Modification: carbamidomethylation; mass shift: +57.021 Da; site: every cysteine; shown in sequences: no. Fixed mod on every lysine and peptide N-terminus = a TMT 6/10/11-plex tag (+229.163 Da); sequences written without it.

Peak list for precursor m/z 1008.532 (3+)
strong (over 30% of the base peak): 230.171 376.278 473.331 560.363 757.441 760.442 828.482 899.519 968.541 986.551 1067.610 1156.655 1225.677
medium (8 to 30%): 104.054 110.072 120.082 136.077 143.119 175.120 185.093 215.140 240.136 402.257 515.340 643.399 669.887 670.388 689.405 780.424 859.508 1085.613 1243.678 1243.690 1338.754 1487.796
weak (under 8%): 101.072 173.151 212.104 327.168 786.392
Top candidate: TALQNAASVASLM(ox)LTTDCAVAESPK, almost certain
Mods: oxidation on M13; Theoretical neutral mass: 3022.5721 Da; Cleavages seen: 16 of 24; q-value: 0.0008; Protein match: Chaperonin GroEL (groEL, Q0KDR7); Protein positions: 502-526; Species: Cupriavidus necator; Observed mass: 3022.574 Da
Interpreted peaks: 101.072 imm Q | 104.054 imm M | 185.093 internal SP | 215.140 internal LT | 230.171 cleaved tag | 376.278 y1 | 402.257 b2 | 473.331 y2 | 515.340 b3 | 560.363 y3 | 643.399 b4 | 689.405 y4 | 757.441 b5 | 760.442 y5 | 828.482 b6 | 859.508 y6 | 899.519 b7 | 968.541 b8-H2O | 986.551 b8 | 1067.610 b9-H2O | 1085.613 b9 | 1156.655 b10 | 1225.677 b11-H2O | 1243.690 b11 | 1338.754 b12-H2O

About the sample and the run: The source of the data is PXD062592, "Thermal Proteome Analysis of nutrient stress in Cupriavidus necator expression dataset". The sample was taken from Cupriavidus necator H16. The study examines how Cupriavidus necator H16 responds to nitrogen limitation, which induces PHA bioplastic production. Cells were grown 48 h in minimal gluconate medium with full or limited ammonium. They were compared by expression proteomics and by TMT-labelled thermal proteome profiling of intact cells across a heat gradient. Conditions of this sample: strain: H16; material: cells. Proteins were digested with trypsin. Instrument used: Q Exactive. Processing: isotope clusters collapsed and converted to charge 1; other peaks left as measured.